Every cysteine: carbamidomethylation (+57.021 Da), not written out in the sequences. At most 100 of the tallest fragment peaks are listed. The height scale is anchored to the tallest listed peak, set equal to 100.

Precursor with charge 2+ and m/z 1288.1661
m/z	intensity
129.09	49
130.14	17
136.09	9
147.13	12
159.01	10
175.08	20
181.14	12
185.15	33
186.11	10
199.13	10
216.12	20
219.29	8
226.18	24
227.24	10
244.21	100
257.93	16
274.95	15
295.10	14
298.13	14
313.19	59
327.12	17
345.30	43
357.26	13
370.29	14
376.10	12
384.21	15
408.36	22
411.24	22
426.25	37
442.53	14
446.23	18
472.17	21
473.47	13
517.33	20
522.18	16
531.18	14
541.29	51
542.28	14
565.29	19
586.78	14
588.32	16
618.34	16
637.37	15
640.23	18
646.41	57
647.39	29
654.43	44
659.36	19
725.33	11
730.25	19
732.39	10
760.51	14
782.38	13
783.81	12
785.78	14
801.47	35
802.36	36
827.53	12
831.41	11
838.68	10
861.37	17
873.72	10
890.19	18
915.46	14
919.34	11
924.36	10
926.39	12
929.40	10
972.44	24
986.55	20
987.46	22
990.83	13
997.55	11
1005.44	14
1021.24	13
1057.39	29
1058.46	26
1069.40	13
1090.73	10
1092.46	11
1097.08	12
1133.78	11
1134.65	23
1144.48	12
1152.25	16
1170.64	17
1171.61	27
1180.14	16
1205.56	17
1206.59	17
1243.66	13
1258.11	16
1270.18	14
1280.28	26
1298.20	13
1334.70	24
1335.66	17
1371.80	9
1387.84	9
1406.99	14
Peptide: PSKLDLFNAALAEAESGTTAAATTPK (0.99)
PTMs: none
Monoisotopic mass: 2574.3177 Da
Explained intensity: 41%
Bond coverage: 22 of 25
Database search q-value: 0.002
From protein: Small ribosomal subunit protein bS16 (rpsP, A0QV37)
Location: 100-125
Species: Mycolicibacterium smegmatis
Peak identities:
147.13  y1
244.21  y2
345.30  y3
446.23  y4
517.33  y5
588.32  y6
659.36  y7
760.51  y8
861.37  y9
1005.44  y11
1134.65  y12
1205.56  y13
1334.70  y14
185.15  b2
313.19  b3
426.25  b4
541.29  b5
654.43  b6
801.47  b7
915.46  b8
986.55  b9
1170.64  b11
129.09  y1-H2O
226.18  y2-H2O
408.36  b4-H2O
637.37  b6-NH3
542.28  b5 M+1
1335.66  y14 M+1

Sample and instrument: Sample origin: Mycolicibacterium smegmatis. The sample: material: whole cells; medium: Middlebrook 7H9; time: mid-exponential phase (OD600 0.8); genotype: nagA deletion mutant. Digestion of the proteins employed trypsin. Source instrument: Orbitrap Fusion. Fragment tolerance: 0.5 m/z.